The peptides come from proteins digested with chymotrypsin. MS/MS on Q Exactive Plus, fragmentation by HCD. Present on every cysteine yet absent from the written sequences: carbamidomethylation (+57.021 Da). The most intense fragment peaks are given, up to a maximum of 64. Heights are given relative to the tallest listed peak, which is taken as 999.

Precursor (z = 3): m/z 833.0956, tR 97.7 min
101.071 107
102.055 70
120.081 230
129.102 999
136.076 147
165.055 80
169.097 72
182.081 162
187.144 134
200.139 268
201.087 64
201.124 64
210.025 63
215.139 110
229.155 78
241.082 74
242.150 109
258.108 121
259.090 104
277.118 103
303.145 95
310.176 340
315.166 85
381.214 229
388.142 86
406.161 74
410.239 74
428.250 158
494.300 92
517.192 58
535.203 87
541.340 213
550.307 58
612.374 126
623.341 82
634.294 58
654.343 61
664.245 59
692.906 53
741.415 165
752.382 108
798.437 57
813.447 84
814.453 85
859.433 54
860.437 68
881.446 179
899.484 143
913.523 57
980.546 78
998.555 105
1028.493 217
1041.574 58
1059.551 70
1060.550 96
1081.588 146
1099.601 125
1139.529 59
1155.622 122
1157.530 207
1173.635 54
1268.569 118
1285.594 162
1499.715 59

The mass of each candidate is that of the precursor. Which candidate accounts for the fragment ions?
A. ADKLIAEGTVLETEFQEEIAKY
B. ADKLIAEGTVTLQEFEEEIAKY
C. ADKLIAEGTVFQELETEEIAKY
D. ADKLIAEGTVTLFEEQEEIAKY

Final answer: B, ADKLIAEGTVTLQEFEEEIAKY.

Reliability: 0.99
Ions assigned: 182.081 y1+ +Y, 310.176 y2+ +K, 381.214 y3+ +A, 494.300 y4+ +I, 623.341 y5+ +E, 752.382 y6+ +E, 1028.493 y8+ +FE, 1157.530 y9+ +E, 1285.594 y10+ +Q, 1499.715 y12+ +TL, 315.166 b3+ +ADK, 428.250 b4+ +L, 541.340 b5+ +I, 612.374 b6+ +A, 741.415 b7+ +E, 798.437 b8+ +G, 899.484 b9+ +T, 998.555 b10+ +V, 1099.601 b11+ +T, 550.307 b11++, 1139.529 y9-H2O+, 1268.569 y10-NH3+, 634.294 y10-H2O++, 410.239 b4-H2O+, 980.546 b10-H2O+, 1081.588 b11-H2O+, 187.144 int. TL-CO, 200.139 int. AK, 201.087 int. AE, 201.124 int. TV, 215.139 int. TL, 241.082 int. EE-H2O, 242.150 int. LQ, 258.108 int. QE, 259.090 int. EE, 277.118 int. EF, 406.161 int. EFE, 535.203 int. EFEE, 101.071 imm(Q), 102.055 imm(E), 120.081 imm(F), 136.076 imm(Y)